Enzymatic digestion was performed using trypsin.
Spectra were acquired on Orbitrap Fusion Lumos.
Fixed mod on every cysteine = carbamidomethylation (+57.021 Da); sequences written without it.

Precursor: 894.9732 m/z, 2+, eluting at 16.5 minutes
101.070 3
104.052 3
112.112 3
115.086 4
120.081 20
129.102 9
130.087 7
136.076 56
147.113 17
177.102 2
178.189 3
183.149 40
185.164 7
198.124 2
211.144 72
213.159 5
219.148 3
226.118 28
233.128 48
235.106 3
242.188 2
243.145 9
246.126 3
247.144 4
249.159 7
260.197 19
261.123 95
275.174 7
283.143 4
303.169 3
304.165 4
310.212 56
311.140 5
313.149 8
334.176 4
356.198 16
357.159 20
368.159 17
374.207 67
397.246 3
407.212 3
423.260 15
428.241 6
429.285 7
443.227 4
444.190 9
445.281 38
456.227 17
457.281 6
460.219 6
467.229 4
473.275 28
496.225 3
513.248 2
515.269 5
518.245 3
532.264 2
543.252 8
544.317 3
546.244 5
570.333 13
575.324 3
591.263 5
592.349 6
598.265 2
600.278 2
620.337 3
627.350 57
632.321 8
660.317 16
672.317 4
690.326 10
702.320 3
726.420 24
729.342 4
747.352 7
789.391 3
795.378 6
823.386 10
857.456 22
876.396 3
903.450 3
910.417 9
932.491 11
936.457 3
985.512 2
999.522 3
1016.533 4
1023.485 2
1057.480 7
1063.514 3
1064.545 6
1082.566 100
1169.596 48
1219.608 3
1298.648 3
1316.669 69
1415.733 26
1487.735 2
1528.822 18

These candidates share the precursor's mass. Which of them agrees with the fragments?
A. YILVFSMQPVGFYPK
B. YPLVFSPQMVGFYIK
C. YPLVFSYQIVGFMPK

Final answer: B, YPLVFSPQMVGFYIK.

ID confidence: firm, 99%
Interpreted peaks: 1082.566 is y9 | 261.123 is b2 | 211.144 is int(PL) | 1316.669 is y11 | 374.207 is b3 | 627.350 is y5 | 310.212 is int(PLV) | 136.076 is Y immonium | 1169.596 is y10 | 233.128 is a2 | 183.149 is int(PL-28) | 445.281 is a4 | 226.118 is int(PQ) | 473.275 is b4 | 1415.733 is y12 | 726.420 is y6 | 857.456 is y7 | 120.081 is F immonium | 357.159 is int(PQM) | 260.197 is y2 | 1528.822 is y13 | 456.227 is int(PQMV) | 147.113 is y1 | 368.159 is int(GFY) | 356.198 is b3-18 | 660.317 is int(PQMVGF) | 423.260 is y3 | 570.333 is y4 | 932.491 is b8 | 444.190 is int(SPQM) | 129.102 is y1-18 | 313.149 is int(SPQ) | 185.164 is int(LV-28) | 130.087 is y1-17 | 592.349 is a5 | 457.281 is int(PLVF) | 460.219 is int(FSPQ) | 213.159 is int(LV) | 311.140 is int(FY) | 334.176 is int(VFS) | 283.143 is int(FY-28) | 247.144 is int(VF) | 304.165 is int(VGF) | 467.229 is int(VGFY) | 219.148 is int(VF-28) | 101.070 is Q immonium | 104.052 is M immonium | 1219.608 is b11 | 1063.514 is b9 | 235.106 is int(FS) | 620.337 is b5 | 1298.648 is y11-18 | 513.248 is int(PQMVG) | 198.124 is int(PQ-28) | 985.512 is y8 | 242.188 is y2-18